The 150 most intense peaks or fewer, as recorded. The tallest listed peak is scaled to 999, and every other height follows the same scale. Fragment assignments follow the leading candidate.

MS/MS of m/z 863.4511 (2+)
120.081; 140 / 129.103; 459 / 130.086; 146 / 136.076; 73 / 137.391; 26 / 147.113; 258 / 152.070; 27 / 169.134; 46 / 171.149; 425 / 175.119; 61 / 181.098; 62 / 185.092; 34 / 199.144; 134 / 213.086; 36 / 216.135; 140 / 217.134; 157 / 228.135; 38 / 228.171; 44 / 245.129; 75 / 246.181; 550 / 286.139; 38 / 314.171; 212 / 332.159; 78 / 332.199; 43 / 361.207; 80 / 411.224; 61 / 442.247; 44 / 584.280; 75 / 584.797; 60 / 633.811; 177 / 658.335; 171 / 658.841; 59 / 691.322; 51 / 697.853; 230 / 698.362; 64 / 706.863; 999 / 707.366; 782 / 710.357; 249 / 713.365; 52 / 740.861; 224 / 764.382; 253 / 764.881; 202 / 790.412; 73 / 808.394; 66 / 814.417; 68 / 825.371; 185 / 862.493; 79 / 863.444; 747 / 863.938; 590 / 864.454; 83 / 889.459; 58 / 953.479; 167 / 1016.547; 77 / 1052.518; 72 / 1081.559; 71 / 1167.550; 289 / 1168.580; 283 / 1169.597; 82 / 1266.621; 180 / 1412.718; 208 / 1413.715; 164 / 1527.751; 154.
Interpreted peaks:
y1: 147.113
y2: 246.181
y3: 361.207
y5: 710.357
y6: 825.371
y7: 953.479
y8: 1081.559
y9: 1168.580
y9 2+: 584.797
y10 2+: 658.335
y11: 1412.718
y11 2+: 706.863
y12: 1527.751
y12 2+: 764.382
b2: 199.144
b3: 314.171
b4: 411.224
b9: 1016.547
b12 2+: 740.861
y1-H2O: 129.103
y1-NH3: 130.086
y2-H2O: 228.171
y11-H2O 2+: 697.853
b8-H2O 2+: 442.247
a2: 171.149
precursor 2+: 863.444
int(DP-CO): 185.092
int(DP): 213.086
int(SK): 216.135
int(PF-CO): 217.134
int(PF): 245.129
int(PFS): 332.159
F immonium: 120.081
Y immonium: 136.076
y10 2+ isotope: 658.841
y11 2+ isotope: 707.366
y12 2+ isotope: 764.881
precursor 2+ isotope: 863.938
y11 isotope: 1413.715
Candidate sequences:
* VVDPFSKKDWYDVK 99%
Molecular formula: C82H120N18O23 | Calculated monoisotopic mass: 1724.8774 Da | Precursor mass error: +5.9 ppm | Intensity explained: 83% | Bond coverage: 11 of 13 | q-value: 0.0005

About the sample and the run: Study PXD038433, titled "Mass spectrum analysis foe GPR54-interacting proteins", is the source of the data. Organism: Mus musculus. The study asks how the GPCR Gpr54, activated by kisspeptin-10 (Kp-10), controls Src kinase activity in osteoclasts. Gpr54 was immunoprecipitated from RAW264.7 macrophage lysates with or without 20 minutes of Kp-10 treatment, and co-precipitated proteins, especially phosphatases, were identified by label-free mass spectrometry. Protease for the digest: trypsin. These are HCD spectra acquired on Q Exactive.